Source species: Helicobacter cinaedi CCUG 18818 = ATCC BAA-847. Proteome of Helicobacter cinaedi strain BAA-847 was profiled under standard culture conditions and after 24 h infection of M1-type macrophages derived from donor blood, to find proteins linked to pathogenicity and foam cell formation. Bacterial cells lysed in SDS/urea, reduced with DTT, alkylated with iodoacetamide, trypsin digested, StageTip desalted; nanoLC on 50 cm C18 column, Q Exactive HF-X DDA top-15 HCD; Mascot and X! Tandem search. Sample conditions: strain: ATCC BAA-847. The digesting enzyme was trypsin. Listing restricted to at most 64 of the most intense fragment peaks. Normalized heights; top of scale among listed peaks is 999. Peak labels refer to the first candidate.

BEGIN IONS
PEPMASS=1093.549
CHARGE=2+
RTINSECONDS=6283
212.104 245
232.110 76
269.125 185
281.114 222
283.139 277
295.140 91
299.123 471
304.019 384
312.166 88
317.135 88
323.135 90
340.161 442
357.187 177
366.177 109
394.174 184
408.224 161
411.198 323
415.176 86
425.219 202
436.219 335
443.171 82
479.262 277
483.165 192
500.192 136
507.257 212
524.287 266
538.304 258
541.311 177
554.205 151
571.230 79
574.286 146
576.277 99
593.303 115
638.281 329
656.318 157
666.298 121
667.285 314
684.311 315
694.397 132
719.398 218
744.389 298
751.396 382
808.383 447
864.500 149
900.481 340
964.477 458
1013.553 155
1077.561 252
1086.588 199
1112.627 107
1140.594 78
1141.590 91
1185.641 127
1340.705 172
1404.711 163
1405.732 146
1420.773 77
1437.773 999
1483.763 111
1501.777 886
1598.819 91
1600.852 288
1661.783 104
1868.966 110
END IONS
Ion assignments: none
Best match: not identified
Measured neutral mass: 2185.083 Da